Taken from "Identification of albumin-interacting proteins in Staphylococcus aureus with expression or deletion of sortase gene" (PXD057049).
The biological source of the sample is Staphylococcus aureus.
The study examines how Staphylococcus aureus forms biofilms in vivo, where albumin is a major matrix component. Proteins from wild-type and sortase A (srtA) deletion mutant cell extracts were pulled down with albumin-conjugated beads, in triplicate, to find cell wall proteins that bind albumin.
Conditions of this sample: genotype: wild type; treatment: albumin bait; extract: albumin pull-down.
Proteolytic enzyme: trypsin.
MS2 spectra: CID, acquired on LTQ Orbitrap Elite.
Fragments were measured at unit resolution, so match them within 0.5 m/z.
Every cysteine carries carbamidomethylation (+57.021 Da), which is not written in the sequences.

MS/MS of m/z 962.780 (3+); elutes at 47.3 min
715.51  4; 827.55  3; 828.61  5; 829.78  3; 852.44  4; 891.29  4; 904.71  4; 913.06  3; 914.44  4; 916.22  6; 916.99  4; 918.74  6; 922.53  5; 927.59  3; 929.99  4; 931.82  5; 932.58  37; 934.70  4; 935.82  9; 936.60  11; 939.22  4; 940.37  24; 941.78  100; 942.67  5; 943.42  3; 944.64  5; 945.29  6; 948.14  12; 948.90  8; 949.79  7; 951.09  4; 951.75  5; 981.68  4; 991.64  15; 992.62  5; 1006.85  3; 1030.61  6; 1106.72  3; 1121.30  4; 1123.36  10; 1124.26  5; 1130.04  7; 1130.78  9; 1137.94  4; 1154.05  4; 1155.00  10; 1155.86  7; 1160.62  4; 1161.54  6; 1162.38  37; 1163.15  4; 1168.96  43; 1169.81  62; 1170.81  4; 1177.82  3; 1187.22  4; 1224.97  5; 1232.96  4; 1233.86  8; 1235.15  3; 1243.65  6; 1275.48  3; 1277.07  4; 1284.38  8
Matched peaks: y(6)+ at 715.51 | y(7)+ +L at 828.61 | y(8)+ +Y at 991.64 | y(9)+ +D at 1106.72 | y(19)++ at 1168.96 | b(9)+ at 1162.38 | b(15)++ at 948.14 | y(7)+ 13C at 829.78 | y(8)+ 13C at 992.62
Match: CCTKPESE(+14.02)RMPCTEDYLSLILNR, long shot, 10% / CCTKPE(+14.02)SERMPCTEDYLSLILNR, long shot, 10% / CCTKPESERMPCTE(+14.02)DYLSLILNR, long shot, 5% / CCTKPESER(+14.02)MPCTEDYLSLILNR, long shot, 5% / other, likely, 70%
Measured neutral mass: 2885.318 Da